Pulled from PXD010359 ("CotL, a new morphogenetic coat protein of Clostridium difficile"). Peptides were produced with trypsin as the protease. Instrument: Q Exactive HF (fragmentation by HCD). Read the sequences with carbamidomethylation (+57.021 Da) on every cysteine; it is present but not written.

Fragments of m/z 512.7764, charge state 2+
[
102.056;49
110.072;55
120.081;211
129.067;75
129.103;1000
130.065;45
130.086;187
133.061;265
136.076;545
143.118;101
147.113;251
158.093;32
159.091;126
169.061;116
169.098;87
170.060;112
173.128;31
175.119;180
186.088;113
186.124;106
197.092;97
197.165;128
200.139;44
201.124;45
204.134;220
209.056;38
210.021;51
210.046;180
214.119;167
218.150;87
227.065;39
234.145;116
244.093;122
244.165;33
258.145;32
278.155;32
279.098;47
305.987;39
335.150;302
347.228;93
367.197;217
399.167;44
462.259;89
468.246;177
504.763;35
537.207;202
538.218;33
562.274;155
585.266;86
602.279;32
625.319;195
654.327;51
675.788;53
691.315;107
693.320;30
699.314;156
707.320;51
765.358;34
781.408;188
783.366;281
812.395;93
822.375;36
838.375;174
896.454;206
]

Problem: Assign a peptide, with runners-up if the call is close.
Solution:
1) KIEWTYGK | 0.99

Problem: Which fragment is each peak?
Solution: 129.103 y1-H2O; 136.076 imm(Y); 783.366 y6; 147.113 y1; 204.134 y2; 367.197 y3; 896.454 y7; 130.086 y1-NH3; 468.246 y4; 159.091 imm(W); 186.124 y2-H2O; 654.327 y5; 102.056 imm(E); 765.358 y6-H2O

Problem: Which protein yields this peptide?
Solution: Lipoate-protein ligase (CD630_00460, Q18CC7), residues 232 to 239.

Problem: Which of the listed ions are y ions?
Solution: y1, y2, y3, y4, y5, y6 and y7.